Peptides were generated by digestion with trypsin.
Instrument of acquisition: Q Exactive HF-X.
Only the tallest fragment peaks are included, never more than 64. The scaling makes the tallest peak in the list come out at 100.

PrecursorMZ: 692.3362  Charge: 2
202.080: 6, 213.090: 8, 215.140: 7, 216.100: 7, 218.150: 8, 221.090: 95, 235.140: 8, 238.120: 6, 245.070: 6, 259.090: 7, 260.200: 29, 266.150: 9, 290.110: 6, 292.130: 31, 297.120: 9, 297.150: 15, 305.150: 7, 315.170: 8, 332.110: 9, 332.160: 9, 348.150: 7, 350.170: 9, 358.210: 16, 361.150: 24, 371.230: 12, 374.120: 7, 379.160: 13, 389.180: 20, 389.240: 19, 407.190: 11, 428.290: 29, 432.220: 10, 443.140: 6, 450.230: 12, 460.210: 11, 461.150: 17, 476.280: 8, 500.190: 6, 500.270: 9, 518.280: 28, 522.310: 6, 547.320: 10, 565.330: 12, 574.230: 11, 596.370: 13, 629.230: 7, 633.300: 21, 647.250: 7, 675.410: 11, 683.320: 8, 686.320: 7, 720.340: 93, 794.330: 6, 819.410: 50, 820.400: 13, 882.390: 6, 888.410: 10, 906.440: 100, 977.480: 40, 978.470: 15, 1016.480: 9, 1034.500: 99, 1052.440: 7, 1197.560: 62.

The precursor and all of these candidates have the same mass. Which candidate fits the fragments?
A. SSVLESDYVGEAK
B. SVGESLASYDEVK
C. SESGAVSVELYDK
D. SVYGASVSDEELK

Final answer: D, SVYGASVSDEELK. Tally of matched b and y ions: 1 for A, 2 for B, 0 for C and 12 for D.

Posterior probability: 0.99
What each peak is: 906.440 (y8), 1034.500 (y10), 221.090 (int. YG), 720.340 (y6), 1197.560 (y11), 819.410 (y7), 977.480 (y9), 292.130 (int. YGA), 260.200 (y2), 518.280 (y4), 633.300 (y5), 389.180 (b4-H2O), 389.240 (y3), 461.150 (int. SDEE), 379.160 (int. YGAS), 371.230 (y3-H2O), 407.190 (b4), 332.160 (b3-H2O), 500.270 (y4-H2O), 332.110 (int. SDE), 350.170 (b3), 1016.480 (y10-H2O), 683.320 (p-H2O^2), 259.090 (int. EE), 374.120 (int. DEE)